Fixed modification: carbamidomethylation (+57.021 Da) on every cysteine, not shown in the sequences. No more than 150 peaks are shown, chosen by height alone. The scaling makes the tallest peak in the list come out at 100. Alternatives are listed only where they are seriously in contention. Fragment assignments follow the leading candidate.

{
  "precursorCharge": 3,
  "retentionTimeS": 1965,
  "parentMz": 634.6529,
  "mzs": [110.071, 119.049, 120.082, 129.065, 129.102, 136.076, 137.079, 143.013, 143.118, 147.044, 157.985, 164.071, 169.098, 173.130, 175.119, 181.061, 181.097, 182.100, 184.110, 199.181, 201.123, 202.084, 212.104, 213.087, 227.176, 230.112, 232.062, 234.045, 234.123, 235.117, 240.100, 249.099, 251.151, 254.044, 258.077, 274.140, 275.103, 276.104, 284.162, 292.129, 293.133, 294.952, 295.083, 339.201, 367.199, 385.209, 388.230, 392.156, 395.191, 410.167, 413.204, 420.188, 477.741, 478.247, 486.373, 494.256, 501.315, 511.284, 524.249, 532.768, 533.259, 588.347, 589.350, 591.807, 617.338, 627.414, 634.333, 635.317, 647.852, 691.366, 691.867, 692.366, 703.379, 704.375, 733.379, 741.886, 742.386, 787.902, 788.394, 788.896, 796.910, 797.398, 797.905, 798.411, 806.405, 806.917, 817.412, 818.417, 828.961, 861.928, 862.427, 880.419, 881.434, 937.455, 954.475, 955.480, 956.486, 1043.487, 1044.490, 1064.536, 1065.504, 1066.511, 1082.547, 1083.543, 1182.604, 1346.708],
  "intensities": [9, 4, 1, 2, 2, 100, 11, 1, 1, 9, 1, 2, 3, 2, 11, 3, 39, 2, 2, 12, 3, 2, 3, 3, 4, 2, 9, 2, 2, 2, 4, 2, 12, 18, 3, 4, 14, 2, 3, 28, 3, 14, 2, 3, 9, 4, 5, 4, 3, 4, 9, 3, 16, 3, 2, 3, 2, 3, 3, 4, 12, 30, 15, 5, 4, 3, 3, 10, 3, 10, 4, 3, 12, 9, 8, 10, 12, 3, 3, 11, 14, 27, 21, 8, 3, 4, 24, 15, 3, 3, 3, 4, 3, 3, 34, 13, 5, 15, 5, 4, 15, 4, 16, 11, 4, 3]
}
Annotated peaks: 136.076 Imm-Y, 954.475 y8, 588.347 y5, 292.129 b2, 797.398 y14-NH3 2+, 817.412 y7, 797.905 y14-NH3 2+ 13C, 477.741 y8 2+, 818.417 y7 13C, 589.350 y5 13C, 1065.504 y9-NH3, 796.910 y14-H2O 2+, 275.103 b2-NH3, 955.480 y8 13C, 533.259 y9-NH3 2+, 742.386 y13 2+ 13C, 703.379 y6, 175.119 y1, 137.079 Imm-Y 13C, 741.886 y13 2+, 691.366 y12 2+, 110.071 Imm-H, 798.411 y14-NH3 2+ 13C2, 733.379 y13-NH3 2+, 388.230 y3, 956.486 y8 13C2, 691.867 y12 2+ 13C, 1066.511 y9-NH3 13C, 532.768 y9-H2O 2+, 937.455 y8-NH3, 293.133 b2 13C, 692.366 y12 2+ 13C2, 201.123 int. SL, 647.852 y11 2+, 420.188 b3, 212.104 int. QT-H2O, 501.315 y4, 230.112 int. QT, 173.130 int. SL-CO, 276.104 b2-NH3 13C
Candidates, best first:
1. YQQTSLVQHNDSLNVR (99%)
Formula: C80H128N26O28; Mass error: -1.2 ppm; Intensity explained: 60%; Cleavages seen: 11 of 15; From protein: Phosphatidylinositol 3-kinase regulatory subunit gamma (PIK3R3, Q92569); Position in protein: 432-447; Species: Homo sapiens; Observed mass: 1900.937 Da; Residues whose order the peaks leave open: Y1-Q2, L6-Q8, N14-V15

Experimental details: Taxon: Homo sapiens. Note that fragmentation was by HCD.